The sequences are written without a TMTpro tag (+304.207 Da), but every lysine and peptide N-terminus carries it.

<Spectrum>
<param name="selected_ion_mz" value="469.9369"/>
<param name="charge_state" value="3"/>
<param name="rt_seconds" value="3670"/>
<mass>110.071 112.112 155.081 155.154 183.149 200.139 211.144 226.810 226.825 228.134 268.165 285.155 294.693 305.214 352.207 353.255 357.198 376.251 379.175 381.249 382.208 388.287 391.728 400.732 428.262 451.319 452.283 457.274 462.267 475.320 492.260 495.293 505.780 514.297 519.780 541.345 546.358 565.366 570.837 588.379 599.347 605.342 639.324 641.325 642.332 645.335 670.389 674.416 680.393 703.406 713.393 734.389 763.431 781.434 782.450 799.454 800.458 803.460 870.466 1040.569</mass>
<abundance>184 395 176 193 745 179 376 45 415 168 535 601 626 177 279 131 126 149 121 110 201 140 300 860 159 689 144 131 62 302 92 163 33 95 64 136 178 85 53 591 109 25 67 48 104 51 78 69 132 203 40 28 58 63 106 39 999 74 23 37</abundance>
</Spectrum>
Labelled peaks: 305.214 (tag ion); 376.251 (b_1); 379.175 (y_3); 428.262 (y_4-64); 475.320 (b_2); 492.260 (y_4); 541.345 (y_5-64); 546.358 (b_3); 605.342 (y_5); 670.389 (y_6-64); 674.416 (b_4); 734.389 (y_6); 803.460 (b_5)
Top candidate: AVAQELIGM(+15.99)R
Certainty: 90%
Elemental formula: C54[13C]7H107N15[15N]2O18S; Monoisotopic mass: 1406.7876 Da; Error: +0.9 ppm; Protein: Putative arginase (Bd0356, Q6MQV0); Residues: 96-105

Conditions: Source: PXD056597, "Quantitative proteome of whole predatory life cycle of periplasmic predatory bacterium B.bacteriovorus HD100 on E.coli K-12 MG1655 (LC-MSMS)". Origin (species): Bdellovibrio bacteriovorus HD100. Experimental condition: strain: HD100 and K-12 MG1655; material: cell pellet; genotype: wild type; medium: Ca/HEPES buffer. The sample was digested using trypsin. Tandem mass spectra were obtained on Orbitrap Fusion Lumos.